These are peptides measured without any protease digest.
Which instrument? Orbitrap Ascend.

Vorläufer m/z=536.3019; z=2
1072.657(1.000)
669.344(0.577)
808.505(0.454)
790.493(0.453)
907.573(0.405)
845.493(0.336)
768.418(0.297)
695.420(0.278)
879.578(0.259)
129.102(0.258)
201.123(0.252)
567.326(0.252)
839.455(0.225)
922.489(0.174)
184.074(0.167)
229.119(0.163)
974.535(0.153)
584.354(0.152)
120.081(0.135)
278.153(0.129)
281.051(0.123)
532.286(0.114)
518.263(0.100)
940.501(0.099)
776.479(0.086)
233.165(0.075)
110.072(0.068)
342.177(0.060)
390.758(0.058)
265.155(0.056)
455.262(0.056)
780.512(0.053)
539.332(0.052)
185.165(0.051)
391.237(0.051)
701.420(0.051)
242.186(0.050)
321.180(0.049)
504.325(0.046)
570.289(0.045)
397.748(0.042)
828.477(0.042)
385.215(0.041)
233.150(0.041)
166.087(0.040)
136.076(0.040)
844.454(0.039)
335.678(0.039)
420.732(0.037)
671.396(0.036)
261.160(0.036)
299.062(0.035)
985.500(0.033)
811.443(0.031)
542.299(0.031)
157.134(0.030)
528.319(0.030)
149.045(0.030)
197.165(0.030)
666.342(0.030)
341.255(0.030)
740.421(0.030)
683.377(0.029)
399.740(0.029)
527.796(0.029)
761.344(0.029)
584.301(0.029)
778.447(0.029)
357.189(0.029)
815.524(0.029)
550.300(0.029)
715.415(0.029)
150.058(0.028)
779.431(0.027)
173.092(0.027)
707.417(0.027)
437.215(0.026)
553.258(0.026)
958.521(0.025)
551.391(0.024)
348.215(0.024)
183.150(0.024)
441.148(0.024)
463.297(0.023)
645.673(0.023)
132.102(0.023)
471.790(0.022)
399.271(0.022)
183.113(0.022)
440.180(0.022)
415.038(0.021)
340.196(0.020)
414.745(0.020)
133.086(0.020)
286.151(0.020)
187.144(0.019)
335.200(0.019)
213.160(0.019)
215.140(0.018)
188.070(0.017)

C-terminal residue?
That is leucine or isoleucine (L/I).

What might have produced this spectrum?
RDIFHVATL - 99%

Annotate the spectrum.
immonium H at 110.072, immonium F at 120.081, y(1) at 132.102, y(2)-H2O at 215.140, y(2) at 233.150, b(3) at 385.215, prec-NH3++ at 527.796, b(4) at 532.286, b(5) at 669.344, a(6) at 740.421, b(6) at 768.418, b(7) at 839.455, b(8)-H2O at 922.489, b(8) at 940.501